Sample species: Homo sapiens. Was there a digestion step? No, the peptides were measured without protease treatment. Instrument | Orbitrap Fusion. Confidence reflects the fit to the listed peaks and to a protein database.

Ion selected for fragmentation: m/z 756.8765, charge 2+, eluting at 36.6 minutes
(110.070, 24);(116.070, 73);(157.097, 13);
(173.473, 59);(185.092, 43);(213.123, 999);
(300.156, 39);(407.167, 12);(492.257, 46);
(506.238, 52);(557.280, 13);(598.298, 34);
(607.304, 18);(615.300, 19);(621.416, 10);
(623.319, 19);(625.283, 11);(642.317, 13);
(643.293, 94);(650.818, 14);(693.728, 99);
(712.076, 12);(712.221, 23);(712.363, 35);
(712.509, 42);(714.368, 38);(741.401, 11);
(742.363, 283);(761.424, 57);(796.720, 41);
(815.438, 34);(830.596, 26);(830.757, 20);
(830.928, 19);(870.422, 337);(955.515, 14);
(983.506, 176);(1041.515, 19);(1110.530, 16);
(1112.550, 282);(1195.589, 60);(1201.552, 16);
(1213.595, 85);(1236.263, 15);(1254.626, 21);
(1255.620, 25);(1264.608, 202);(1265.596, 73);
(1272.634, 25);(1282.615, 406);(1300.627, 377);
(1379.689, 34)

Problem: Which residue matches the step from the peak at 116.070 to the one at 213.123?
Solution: That is a gap of 97.053, so it matches proline (P) (residue mass 97.053).

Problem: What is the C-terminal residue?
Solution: P, proline.

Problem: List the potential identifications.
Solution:
1. GPHDVHVQIETSPP - very strong

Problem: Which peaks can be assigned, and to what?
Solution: y2 (213.123), b12-H2O (1282.615), b12 (1300.627), b8 (870.422), b7 (742.363), b10 (1112.550), b9 (983.506), b6 (643.293), b11 (1213.595), y1 (116.070), b11-H2O (1195.589), b5 (506.238), b9 2+ (492.257), internal-SP (185.092), y3 (300.156), a7 (714.368), b11-H2O 2+ (598.298), a12 (1272.634), imm(H) (110.070), a6 (615.300), b11 2+ (607.304), b12 2+ (650.818), a9 (955.515), internal-SP-CO (157.097), b4 (407.167), b6-H2O (625.283)

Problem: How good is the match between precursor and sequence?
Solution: A theoretical m/z of 756.8757 puts the error at +1.1 ppm.